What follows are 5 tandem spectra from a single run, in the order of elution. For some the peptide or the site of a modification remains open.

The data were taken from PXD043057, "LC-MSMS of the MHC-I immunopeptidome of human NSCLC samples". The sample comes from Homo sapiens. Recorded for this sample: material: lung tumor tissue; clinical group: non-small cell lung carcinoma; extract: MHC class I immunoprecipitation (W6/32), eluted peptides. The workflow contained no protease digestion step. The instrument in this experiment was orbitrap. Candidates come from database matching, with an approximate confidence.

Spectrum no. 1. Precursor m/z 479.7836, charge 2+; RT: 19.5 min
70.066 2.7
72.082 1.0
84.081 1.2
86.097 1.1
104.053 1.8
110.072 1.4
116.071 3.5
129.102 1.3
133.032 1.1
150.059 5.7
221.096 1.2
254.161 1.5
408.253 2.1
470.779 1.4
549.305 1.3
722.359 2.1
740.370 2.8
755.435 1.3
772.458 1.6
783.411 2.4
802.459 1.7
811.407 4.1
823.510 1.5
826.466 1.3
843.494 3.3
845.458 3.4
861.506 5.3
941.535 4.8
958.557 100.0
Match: RPRPPPAAP (confidence 70%) / PRPPRPAAP (confidence 15%)
The evidence is split between these peptides.
Peak labels (best match): 116.071 (y1); 549.305 (y6); 802.459 (y8); 254.161 (b2); 772.458 (b7); 843.494 (b8); 755.435 (b7-NH3); 826.466 (b8-NH3); 470.779 (prec-H2O++); 958.557 (prec); 70.066 (P immonium)

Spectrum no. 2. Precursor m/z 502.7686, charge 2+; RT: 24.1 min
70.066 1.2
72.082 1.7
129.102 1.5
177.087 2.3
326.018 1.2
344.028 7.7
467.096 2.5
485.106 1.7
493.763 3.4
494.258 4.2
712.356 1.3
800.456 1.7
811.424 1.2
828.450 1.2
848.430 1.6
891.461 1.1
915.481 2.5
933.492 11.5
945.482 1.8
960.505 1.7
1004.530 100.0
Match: RPRSMTVSA (confidence 90%)
Precursor error: -0.6 ppm
Bond coverage: 3 of 8
Peak labels: 177.087 (y2); 848.430 (y8); 828.450 (b7); 915.481 (b8); 712.356 (b6-NH3); 811.424 (b7-NH3); 800.456 (a7); 493.763 (prec-H2O++); 494.258 (prec-NH3++); 1004.530 (prec); 70.066 (P immonium); 72.082 (V immonium)

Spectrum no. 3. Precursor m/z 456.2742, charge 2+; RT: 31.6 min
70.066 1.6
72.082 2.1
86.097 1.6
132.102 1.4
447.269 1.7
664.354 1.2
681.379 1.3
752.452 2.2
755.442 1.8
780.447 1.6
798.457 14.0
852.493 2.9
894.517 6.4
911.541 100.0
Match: RPRPSSVL (confidence 90%)
Precursor error: -1.1 ppm
Bond coverage: 3 of 7
Peak labels: 132.102 (y1); 755.442 (y7); 681.379 (b6); 780.447 (b7); 664.354 (b6-NH3); 752.452 (a7); 447.269 (prec-H2O++); 911.541 (prec); 70.066 (P immonium); 72.082 (V immonium); 86.097 (L/I immonium)

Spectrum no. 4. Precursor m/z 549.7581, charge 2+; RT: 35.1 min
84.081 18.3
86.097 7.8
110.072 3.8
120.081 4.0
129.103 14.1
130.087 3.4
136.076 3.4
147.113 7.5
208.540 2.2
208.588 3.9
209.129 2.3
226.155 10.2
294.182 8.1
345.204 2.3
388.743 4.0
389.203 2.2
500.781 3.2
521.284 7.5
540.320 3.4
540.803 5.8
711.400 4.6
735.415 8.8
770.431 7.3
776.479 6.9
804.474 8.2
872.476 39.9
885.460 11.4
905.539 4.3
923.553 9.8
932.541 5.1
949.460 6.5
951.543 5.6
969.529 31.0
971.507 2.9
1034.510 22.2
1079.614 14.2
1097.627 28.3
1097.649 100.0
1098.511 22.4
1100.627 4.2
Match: unassigned

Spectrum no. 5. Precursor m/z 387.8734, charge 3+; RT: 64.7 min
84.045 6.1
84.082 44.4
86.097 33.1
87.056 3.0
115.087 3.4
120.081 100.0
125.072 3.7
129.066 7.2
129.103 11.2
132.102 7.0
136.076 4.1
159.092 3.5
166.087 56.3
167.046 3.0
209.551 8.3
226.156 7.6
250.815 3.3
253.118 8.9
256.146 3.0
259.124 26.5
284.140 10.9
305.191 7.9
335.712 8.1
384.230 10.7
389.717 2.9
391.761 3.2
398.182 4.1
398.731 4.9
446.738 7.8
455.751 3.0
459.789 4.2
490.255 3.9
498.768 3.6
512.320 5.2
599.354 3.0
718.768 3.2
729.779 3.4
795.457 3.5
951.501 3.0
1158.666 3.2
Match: KPKSAPWNSF (confidence 99%)
Precursor error: +0.5 ppm
Bond coverage: 6 of 9
Peak labels: 166.087 (y1); 253.118 (y2); 226.156 (b2); 512.320 (b5); 305.191 (b6++); 795.457 (b7); 498.768 (b9++); 389.717 (b7-NH3++); 446.738 (b8-NH3++); 490.255 (b9-NH3++); 256.146 (PW-CO internal); 284.140 (PW internal); 398.182 (PWN internal); 84.082 (K-NH3 immonium); 87.056 (N immonium); 120.081 (F immonium); 159.092 (W immonium)